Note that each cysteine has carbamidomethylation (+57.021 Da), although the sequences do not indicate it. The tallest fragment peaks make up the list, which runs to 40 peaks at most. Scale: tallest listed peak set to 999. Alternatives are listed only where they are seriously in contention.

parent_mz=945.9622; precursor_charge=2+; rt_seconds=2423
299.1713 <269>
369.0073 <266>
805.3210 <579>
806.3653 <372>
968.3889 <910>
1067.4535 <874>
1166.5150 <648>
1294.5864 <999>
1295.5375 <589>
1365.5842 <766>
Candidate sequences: {"GQVQLAGAVVYPSDEDSR": "90%"}
Modifications: none; Formula: C80H127N23O30; Precursor error: -1.1 ppm; Share of listed intensity explained: 64%; Bonds covered: 5 of 17; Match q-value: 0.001; Precursor neutral mass: 1889.910 Da; Stretches of unproven order: G1-A6, G7-A8, P12-R18
Fragment annotation: y7 at 805.3210; y8 at 968.3889; y9 at 1067.4535; y10 at 1166.5150; y12 at 1294.5864

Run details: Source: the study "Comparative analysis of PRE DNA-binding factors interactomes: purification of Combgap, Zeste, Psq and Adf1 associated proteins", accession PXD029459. Derived from Drosophila melanogaster. Recorded for this sample: strain: S2 cells; material: nuclear extract; extract: immunoprecipitation eluate. The proteins were cleaved with trypsin. Analysis was carried out on Orbitrap Fusion Lumos.